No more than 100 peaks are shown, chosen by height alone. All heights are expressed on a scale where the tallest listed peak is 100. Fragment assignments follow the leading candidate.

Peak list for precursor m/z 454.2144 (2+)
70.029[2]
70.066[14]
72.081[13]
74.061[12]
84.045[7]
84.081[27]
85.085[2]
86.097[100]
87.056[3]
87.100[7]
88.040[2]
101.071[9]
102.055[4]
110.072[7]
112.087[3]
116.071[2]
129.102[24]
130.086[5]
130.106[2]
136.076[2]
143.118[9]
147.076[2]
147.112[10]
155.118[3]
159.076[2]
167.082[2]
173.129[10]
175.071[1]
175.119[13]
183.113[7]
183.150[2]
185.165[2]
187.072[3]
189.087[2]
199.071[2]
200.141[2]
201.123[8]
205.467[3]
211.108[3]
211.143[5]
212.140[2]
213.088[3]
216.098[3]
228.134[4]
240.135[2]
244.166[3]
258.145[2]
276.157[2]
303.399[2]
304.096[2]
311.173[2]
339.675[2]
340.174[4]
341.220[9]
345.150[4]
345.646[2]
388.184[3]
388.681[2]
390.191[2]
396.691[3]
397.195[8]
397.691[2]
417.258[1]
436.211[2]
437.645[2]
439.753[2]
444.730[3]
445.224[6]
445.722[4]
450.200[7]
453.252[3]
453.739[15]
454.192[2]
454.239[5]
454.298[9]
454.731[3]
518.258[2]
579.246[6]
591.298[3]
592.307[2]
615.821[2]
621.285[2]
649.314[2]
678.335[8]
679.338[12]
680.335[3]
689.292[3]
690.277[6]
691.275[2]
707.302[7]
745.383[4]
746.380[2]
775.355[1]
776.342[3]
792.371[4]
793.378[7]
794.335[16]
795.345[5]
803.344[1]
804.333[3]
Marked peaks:
mz,ion
147.11,y1
276.16,y2
450.20,y3
579.25,y4
707.30,y5
794.34,y6
201.12,b2
129.10,y1-H2O
130.09,y1-NH3
258.15,y2-H2O
689.29,y5-H2O
690.28,y5-NH3
345.15,y5-H2O^2+
345.65,y5-NH3^2+
183.11,b2-H2O
311.17,b3-H2O
173.13,a2
84.05,Imm-E-H2O
84.08,Imm-K-NH3
86.10,Imm-L/I
101.07,Imm-Q
102.06,Imm-E
85.09,Imm-K-NH3 isotope
87.10,Imm-L/I isotope
130.11,y1-H2O isotope
691.28,y5-NH3 isotope
795.35,y6 isotope
Possible sequences:
  LSQEC[+71.0371]EK, probability 90%
Modified residues: propionamide on C5; Molecular formula: C36H62N10O15S; Monoisotopic mass: 906.4117 Da; Mass error: +2.8 ppm; Cleavages seen: 6 of 6; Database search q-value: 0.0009; Protein: Heat shock 70 kDa protein 4 (HSPA4, P34932); Protein positions: 266-272; Species: Homo sapiens; Observed mass: 906.414 Da; Order taken from the database: none

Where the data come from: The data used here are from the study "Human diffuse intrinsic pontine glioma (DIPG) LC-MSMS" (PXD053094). This sample is of Homo sapiens origin. Sample details: material: anti-Flag immunoprecipitate from whole-cell lysate; extract: Flag affinity pull-down, SDS-PAGE gel bands. The sample was digested using trypsin. Which instrument and fragmentation? Q Exactive HF and HCD.